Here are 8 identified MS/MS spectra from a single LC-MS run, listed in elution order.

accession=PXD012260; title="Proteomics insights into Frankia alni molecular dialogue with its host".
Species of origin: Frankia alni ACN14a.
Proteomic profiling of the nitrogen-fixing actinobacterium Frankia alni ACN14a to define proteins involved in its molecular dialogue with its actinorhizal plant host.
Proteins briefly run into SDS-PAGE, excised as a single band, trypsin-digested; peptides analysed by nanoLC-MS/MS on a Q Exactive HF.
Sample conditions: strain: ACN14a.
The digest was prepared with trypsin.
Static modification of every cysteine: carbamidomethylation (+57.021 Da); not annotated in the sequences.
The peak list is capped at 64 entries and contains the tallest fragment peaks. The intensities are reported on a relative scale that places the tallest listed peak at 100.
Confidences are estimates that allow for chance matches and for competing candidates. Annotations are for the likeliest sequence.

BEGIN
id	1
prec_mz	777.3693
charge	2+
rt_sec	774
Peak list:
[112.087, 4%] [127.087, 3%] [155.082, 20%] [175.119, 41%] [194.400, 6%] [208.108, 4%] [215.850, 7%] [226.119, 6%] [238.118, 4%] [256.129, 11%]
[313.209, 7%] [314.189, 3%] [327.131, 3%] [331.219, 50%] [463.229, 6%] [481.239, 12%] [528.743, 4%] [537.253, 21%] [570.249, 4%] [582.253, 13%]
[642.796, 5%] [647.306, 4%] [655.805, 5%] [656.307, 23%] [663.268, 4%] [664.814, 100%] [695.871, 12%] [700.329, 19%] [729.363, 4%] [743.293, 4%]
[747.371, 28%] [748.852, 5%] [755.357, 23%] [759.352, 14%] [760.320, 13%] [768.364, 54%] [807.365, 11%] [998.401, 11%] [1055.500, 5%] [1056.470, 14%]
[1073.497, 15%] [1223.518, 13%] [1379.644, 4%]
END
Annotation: y(1) +R at 175.12, y(2) +R at 331.22, y(6) at 747.37, y(10) at 1073.50, y(10)²⁺ at 537.25, y(13)²⁺ +PGT at 664.81, y(14)²⁺ +A at 700.33, y(15)²⁺ +P at 748.85, b(2) +GP at 155.08, b(3) +A at 226.12, b(6) +PGT at 481.24, b(10) at 807.37, b(14) at 1223.52, y(2)-H2O at 313.21, y(6)-H2O at 729.36, y(10)-NH3 at 1056.47, y(10)-NH3²⁺ at 528.74, y(13)-H2O²⁺ at 655.81, y(13)-NH3²⁺ at 656.31, b(3)-H2O at 208.11, b(6)-H2O at 463.23, a(2) at 127.09, prec-H2O²⁺ at 768.36, int(PGT-H2O) at 238.12, int(PGT) at 256.13, int(PGGD) at 327.13, imm(R-NH3) at 112.09
Best candidate: GPAPGTPGGDAETDRR
Confidence in the match: 90%

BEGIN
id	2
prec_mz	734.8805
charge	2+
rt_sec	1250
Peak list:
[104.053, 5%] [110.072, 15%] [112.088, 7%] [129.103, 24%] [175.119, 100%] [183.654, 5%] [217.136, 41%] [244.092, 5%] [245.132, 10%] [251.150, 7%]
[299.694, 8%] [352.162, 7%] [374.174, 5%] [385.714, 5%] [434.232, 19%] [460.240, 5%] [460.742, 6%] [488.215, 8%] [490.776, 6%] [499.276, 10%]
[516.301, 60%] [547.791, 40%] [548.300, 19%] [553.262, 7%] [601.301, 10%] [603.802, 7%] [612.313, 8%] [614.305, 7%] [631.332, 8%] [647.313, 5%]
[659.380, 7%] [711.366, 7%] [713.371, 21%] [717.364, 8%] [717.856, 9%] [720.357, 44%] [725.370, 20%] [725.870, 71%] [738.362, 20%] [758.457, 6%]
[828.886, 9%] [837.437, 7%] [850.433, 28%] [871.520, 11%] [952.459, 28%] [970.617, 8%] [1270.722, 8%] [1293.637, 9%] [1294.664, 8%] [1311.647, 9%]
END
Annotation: y(1) +R at 175.12, y(4) +NAR at 516.30, y(5) +D at 631.33, y(7)²⁺ +HV at 434.23, y(8)²⁺ +L at 490.78, y(9)²⁺ +N at 547.79, y(10)²⁺ +E at 612.31, b(2) +MI at 245.13, b(3) +E at 374.17, b(4) +N at 488.22, b(5) +L at 601.30, b(6) +H at 738.36, b(7) +V at 837.44, b(8) +D at 952.46, b(11) +NAR at 1293.64, b(11)²⁺ at 647.31, y(4)-NH3 at 499.28, y(5)-NH3 at 614.31, y(6)-NH3 at 713.37, y(7)-NH3 at 850.43, y(10)-NH3²⁺ at 603.80, b(6)-H2O at 720.36, a(2) at 217.14, prec-H2O²⁺ at 725.37, prec-NH3²⁺ at 725.87, int(EN) at 244.09, int(LH) at 251.15, int(HVD) at 352.16, imm(M) at 104.05, imm(H) at 110.07, imm(R-NH3) at 112.09
Best candidate: MIENLHVDNARR selected as M+1
Confidence in the match: 99%

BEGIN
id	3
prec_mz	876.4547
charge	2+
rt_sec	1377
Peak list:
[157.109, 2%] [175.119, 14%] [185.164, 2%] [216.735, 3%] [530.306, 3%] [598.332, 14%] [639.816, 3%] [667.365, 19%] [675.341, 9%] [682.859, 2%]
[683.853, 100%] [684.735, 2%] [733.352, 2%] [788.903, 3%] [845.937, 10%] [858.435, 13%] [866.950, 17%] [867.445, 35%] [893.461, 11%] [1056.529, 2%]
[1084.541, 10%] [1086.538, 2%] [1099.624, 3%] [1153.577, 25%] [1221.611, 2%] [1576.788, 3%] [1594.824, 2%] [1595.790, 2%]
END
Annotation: y(1) +R at 175.12, y(5) at 530.31, y(6) +H at 667.37, y(8) +PE at 893.46, y(9) +Y at 1056.53, y(10) +P at 1153.58, y(12)²⁺ +GR at 683.85, b(6) at 598.33, b(10) at 1084.54, b(11) +H at 1221.61, b(12)²⁺ +G at 639.82, b(15) +LGQ at 1576.79, b(15)²⁺ at 788.90, y(1)-H2O at 157.11, y(12)-NH3²⁺ at 675.34, a(2) at 185.16, prec-H2O²⁺ at 866.95, prec-NH3²⁺ at 867.45
Best candidate: LVGDGRPYPEHGLGQR selected as M+1
Confidence in the match: 99%

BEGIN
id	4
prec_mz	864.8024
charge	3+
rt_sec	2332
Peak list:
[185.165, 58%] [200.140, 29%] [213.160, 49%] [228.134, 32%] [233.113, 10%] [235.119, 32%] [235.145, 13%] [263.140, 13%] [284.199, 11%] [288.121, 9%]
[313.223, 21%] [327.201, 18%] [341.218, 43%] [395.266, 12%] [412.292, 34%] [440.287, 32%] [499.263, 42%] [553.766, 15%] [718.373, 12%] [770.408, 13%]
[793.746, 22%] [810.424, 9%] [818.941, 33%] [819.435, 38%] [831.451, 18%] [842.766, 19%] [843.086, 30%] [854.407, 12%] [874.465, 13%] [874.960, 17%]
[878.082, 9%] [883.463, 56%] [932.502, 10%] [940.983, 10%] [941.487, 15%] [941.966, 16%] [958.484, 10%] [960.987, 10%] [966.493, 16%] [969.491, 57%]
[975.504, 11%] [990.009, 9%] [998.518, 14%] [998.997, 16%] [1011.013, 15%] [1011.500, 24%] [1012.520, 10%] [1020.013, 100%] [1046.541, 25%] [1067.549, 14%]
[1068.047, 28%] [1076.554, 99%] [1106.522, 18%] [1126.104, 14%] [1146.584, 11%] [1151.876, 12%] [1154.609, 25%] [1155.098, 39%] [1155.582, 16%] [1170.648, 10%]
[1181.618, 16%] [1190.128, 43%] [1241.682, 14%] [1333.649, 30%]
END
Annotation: y(13)²⁺ at 770.41, y(14)²⁺ +P at 818.94, y(15)²⁺ +E at 883.46, y(16)²⁺ +D at 940.98, y(17)²⁺ +G at 969.49, y(18)²⁺ +T at 1020.01, y(19)²⁺ +I at 1076.55, y(20)²⁺ +V at 1126.10, y(21)²⁺ +G at 1154.61, y(22)²⁺ +A at 1190.13, y(22)³⁺ at 793.75, b(2) +VL at 213.16, b(3) +A at 284.20, b(4) +G at 341.22, b(5) +V at 440.29, y(14)-NH3²⁺ at 810.42, y(15)-H2O²⁺ at 874.47, y(15)-NH3²⁺ at 874.96, y(17)-NH3²⁺ at 960.99, y(18)-H2O²⁺ at 1011.01, y(18)-NH3²⁺ at 1011.50, y(19)-H2O²⁺ at 1067.55, y(19)-NH3²⁺ at 1068.05, y(22)-NH3²⁺ at 1181.62, a(2) at 185.17, a(4) at 313.22, a(5) at 412.29, int(AGV) at 228.13, y(16)²⁺ 13C at 941.49
Best candidate: VLAGVITGDEPLSTRPVPAEERER selected as M+1
Confidence in the match: 90%

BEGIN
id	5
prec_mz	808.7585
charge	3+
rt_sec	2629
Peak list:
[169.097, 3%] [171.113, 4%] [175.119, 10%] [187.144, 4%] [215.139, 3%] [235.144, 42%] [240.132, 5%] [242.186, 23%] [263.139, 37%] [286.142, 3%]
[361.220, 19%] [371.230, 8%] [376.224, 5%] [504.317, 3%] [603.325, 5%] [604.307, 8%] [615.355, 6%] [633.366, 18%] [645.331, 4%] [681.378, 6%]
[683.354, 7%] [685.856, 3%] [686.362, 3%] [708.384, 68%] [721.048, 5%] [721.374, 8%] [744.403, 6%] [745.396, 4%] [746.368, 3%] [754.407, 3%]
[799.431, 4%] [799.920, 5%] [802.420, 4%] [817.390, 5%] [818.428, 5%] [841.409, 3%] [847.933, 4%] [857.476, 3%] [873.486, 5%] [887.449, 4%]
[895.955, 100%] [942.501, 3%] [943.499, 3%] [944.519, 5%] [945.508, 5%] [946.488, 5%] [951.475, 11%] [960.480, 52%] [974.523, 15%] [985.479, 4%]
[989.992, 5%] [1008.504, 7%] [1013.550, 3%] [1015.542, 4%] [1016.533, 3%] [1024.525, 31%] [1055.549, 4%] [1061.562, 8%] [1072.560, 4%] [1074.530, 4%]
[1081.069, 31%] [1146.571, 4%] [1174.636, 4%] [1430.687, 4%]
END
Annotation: y(1) +R at 175.12, y(3) +VS at 361.22, y(6) +GAD at 604.31, y(10) at 974.52, y(12) +GD at 1146.57, y(14)²⁺ +IR at 708.38, y(17)²⁺ +PYD at 895.96, y(18)²⁺ +E at 960.48, y(19)²⁺ +K at 1024.53, y(19)³⁺ at 683.35, y(20)²⁺ +L at 1081.07, y(20)³⁺ at 721.05, b(2) +YV at 263.14, b(3) +L at 376.22, b(4) +K at 504.32, b(5) +E at 633.37, b(8) +PYD at 1008.50, y(17)-NH3²⁺ at 887.45, y(18)-H2O²⁺ at 951.48, b(5)-H2O at 615.36, b(20)-H2O²⁺ at 1072.56, a(2) at 235.14, prec-H2O³⁺ at 802.42, int(IG) at 171.11, int(TI-CO) at 187.14, int(TI) at 215.14, int(LK) at 242.19, int(ADV) at 286.14, int(LKE) at 371.23, int(PYDIR) at 645.33
Best candidate: YVLKEPYDIRGDGVTIGADVSR selected as M+1
Confidence in the match: 99%

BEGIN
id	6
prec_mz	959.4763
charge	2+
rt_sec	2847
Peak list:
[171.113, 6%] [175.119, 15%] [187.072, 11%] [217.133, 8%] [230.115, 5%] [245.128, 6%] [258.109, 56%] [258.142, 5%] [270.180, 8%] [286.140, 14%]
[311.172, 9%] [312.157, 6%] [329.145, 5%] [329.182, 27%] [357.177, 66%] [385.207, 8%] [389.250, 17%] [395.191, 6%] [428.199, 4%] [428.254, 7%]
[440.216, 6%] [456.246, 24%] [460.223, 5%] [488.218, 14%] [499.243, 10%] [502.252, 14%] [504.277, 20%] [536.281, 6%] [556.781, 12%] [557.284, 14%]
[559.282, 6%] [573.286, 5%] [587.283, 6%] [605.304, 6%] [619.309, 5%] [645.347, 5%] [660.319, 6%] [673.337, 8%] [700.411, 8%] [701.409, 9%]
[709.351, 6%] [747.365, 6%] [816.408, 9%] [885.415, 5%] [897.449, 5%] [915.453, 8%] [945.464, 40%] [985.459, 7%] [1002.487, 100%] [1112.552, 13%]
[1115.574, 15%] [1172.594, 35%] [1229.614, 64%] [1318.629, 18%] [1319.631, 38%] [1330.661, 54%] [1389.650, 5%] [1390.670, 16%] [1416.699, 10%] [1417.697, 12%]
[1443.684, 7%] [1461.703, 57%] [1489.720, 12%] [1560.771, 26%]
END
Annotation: y(1) +R at 175.12, y(3) +LT at 389.25, y(4) +D at 504.28, y(5) +D at 619.31, y(6) +Q at 747.37, y(8) +PT at 945.46, y(9) +G at 1002.49, y(10) +L at 1115.57, y(11) +G at 1172.59, y(12) +G at 1229.61, y(13) +T at 1330.66, y(14) +M at 1461.70, y(15) +V at 1560.77, b(2) +AD at 187.07, b(3) +A at 258.11, b(4) +V at 357.18, b(5) +V at 456.25, b(6) +M at 587.28, y(9)-NH3 at 985.46, y(14)-H2O at 1443.68, b(10)-H2O at 897.45, a(3) at 230.12, a(4) at 329.18, a(5) at 428.25, int(AV) at 171.11, int(AVV) at 270.18, int(DAV) at 286.14, int(DAVV) at 385.21
Best candidate: ADAVVMTGGLGPTQDDLTR selected as M+1
Confidence in the match: 99%

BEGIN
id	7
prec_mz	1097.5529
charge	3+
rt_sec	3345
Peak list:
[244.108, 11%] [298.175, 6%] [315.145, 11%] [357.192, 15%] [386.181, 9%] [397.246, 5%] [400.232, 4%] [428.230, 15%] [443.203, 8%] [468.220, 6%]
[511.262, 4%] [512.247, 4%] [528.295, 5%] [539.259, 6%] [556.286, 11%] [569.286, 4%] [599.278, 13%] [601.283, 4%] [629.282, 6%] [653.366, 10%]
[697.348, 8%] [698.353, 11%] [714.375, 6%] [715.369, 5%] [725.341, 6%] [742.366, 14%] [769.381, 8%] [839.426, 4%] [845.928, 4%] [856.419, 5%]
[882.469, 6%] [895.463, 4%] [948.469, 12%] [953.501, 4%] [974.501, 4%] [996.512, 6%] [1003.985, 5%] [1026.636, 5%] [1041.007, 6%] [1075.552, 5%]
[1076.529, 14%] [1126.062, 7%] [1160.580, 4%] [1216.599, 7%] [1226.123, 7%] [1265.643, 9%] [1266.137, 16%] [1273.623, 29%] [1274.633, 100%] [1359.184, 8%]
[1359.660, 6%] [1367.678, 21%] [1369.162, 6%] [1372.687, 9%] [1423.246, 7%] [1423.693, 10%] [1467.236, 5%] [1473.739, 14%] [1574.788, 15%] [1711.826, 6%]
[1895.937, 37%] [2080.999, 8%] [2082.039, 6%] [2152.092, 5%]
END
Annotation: y(4) at 512.25, y(5) +S at 599.28, y(6) +V at 698.35, y(7) +A at 769.38, y(8) +L at 882.47, y(9) +N at 996.51, y(11) +GY at 1216.60, y(12) +G at 1273.62, y(13) +V at 1372.69, y(14) +T at 1473.74, y(15) +T at 1574.79, y(16) +H at 1711.83, y(16)²⁺ at 856.42, y(18) +PS at 1895.94, y(18)²⁺ at 948.47, y(20) +GQ at 2081.00, y(20)²⁺ at 1041.01, y(21)²⁺ +A at 1076.53, y(22)²⁺ +V at 1126.06, y(24)²⁺ +SL at 1226.12, y(25)²⁺ +P at 1274.63, y(26)²⁺ +W at 1367.68, y(28)²⁺ +AQ at 1467.24, b(3) +IGW at 357.19, b(4) +A at 428.23, b(5) +Q at 556.29, b(6) +W at 742.37, b(7) +P at 839.43, y(19)-NH3²⁺ at 1003.99, y(25)-H2O²⁺ at 1265.64, y(25)-NH3²⁺ at 1266.14, y(26)-NH3²⁺ at 1359.18, b(5)-NH3 at 539.26, b(6)-NH3 at 725.34, a(4) at 400.23, a(5) at 528.30, a(6) at 714.38, int(GW) at 244.11, int(PSL) at 298.18, int(QW) at 315.15, int(WAQ) at 386.18, int(PSLV) at 397.25, int(GWAQ) at 443.20
Best candidate: IGWAQWPSLVAGQPSHTTVGGYNLAVSSYSR selected as M+1
Confidence in the match: 99%

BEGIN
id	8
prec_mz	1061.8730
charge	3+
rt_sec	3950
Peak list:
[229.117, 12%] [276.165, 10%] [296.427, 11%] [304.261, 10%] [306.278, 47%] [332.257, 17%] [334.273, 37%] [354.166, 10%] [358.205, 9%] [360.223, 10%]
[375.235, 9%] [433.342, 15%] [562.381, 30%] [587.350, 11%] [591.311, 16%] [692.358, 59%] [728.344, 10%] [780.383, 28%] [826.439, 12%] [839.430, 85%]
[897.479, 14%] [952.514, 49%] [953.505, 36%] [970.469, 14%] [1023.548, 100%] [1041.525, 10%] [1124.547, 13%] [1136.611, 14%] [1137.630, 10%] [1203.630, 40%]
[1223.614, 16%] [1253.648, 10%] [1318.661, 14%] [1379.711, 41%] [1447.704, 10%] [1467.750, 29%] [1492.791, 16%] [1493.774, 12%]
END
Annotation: y(2) +TR at 276.17, y(3) +V at 375.24, y(5) +SE at 591.31, y(6) +T at 692.36, y(7) +F at 839.43, y(8) +L at 952.51, y(9) +A at 1023.55, y(10) +L at 1136.61, y(12) +DQ at 1379.71, y(13) +I at 1492.79, b(7) at 728.34, b(9) +EI at 970.47, b(10) +A at 1041.53, y(3)-NH3 at 358.21, y(26)-NH3²⁺ at 1447.70, b(11)-H2O at 1124.55, b(12)-H2O at 1223.61, int(DL) at 229.12
Best candidate: VGDDLLDEIATVFNGMIDQLALFTSEVTR selected as M+1
Confidence in the match: 90%